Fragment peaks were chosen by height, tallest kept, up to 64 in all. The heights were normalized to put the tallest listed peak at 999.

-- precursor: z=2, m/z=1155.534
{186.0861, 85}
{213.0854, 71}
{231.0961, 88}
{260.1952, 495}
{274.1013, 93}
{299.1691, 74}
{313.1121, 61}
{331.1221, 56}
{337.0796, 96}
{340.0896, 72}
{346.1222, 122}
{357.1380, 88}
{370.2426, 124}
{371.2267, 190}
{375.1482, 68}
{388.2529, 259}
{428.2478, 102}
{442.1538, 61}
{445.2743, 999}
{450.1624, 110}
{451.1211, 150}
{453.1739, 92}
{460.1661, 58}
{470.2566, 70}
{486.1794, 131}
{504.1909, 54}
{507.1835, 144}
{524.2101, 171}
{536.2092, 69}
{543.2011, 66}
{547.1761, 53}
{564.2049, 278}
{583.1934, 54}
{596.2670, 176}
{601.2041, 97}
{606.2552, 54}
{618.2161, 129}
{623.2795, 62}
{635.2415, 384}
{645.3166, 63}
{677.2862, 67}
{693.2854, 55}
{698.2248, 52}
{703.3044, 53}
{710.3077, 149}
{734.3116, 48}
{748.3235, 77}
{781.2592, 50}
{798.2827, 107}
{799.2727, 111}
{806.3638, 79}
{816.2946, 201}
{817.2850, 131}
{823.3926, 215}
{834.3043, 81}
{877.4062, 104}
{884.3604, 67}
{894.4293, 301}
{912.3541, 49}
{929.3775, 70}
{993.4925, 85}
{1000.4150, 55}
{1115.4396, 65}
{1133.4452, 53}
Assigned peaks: 260.1952 = y2 +IK, 388.2529 = y3 +Q, 445.2743 = y4 +G, 596.2670 = y5 +C(+47.98), 710.3077 = y6 +N, 823.3926 = y7 +L, 894.4293 = y8 +A, 993.4925 = y9 +V, 274.1013 = b3 +SGE, 375.1482 = b4 +T, 504.1909 = b5 +E, 834.3043 = b8 +DNT, 1133.4452 = b11 +IAD, 370.2426 = y3-H2O, 371.2267 = y3-NH3, 428.2478 = y4-NH3, 693.2854 = y6-NH3, 806.3638 = y7-NH3, 877.4062 = y8-NH3, 357.1380 = b4-H2O, 486.1794 = b5-H2O, 601.2041 = b6-H2O, 816.2946 = b8-H2O, 817.2850 = b8-NH3, 929.3775 = b9-H2O, 1000.4150 = b10-H2O, 1115.4396 = b11-H2O, 186.0861 = GQ internal, 213.0854 = ET-H2O internal, 231.0961 = ET internal, 299.1691 = ALN internal, 313.1121 = DNT-H2O internal, 331.1221 = DNT internal, 337.0796 = C(+47.98)GQ internal, 346.1222 = TED internal, 450.1624 = ALNC(+47.98) internal, 451.1211 = NC(+47.98)GQ internal, 460.1661 = TEDN internal
Rank 1: SGETEDNTIADLAVALNC(+47.98)GQIK
Certainty: fairly high, 90%
PTMs: trioxidation on C18
Calculated mass: 2309.0693 Da
Explained intensity: 69%
Backbone bonds with an ion: 13 of 21
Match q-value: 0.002
Species: Flavobacterium johnsoniae
Residues the ladder does not order: S1-E3, D6-T8, I9-D11, L12-A13, I21-K22

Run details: The analysed material came from Flavobacterium johnsoniae UW101. Experimental condition: strain: UW101; material: soluble fraction; extract: SDS-PAGE gel bands, trypsin digest. Proteolysis was carried out with trypsin. Note that the instrument was Orbitrap Fusion Lumos.